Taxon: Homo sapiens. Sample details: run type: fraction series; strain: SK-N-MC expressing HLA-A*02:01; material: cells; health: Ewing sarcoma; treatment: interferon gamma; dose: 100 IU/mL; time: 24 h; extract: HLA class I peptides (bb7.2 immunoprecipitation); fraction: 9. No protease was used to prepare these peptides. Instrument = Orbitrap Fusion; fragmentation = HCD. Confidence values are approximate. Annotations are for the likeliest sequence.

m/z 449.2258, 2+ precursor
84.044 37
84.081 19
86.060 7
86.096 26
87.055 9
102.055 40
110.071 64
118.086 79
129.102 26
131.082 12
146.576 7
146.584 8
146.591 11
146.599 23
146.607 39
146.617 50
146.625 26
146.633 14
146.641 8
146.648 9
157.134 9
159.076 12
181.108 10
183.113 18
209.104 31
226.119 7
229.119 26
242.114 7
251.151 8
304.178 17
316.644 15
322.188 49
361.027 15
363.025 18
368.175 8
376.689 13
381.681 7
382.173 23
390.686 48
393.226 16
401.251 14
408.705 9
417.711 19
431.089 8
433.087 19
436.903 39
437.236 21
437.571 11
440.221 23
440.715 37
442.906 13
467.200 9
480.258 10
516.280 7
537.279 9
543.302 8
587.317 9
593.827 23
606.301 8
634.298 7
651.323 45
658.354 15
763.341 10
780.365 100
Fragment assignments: 780.365 b8+ | 118.086 y1+ | 110.071 imm H | 322.188 b3+ | 390.686 b8++ | 651.323 b7+ | 102.055 imm E | 440.715 p-NH3++ | 84.044 imm E-H2O | 209.104 internal HA | 86.096 imm L/I | 229.119 y2-H2O+ | 382.173 b8-NH3++ | 440.221 p-H2O++ | 304.178 b3-H2O+ | 393.226 b4+ | 159.076 internal AS | 131.082 internal AS-CO | 480.258 b5+ | 181.108 internal HA-CO | 763.341 b8-NH3+ | 537.279 b6+ | 157.134 a2+ | 87.055 imm N | 251.151 internal LH | 634.298 b7-NH3+ | 381.681 b8-H2O++
Possible peptides:
  ALHASGNEV - 0.99
Monoisotopic mass: 896.4352 Da; Matched intensity: 57%; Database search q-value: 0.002; From protein: Nuclear receptor corepressor 2 (NCOR2, Q9Y618); Protein positions: 723-731; Observed mass: 896.437 Da; Stretches of unproven order: A1-H3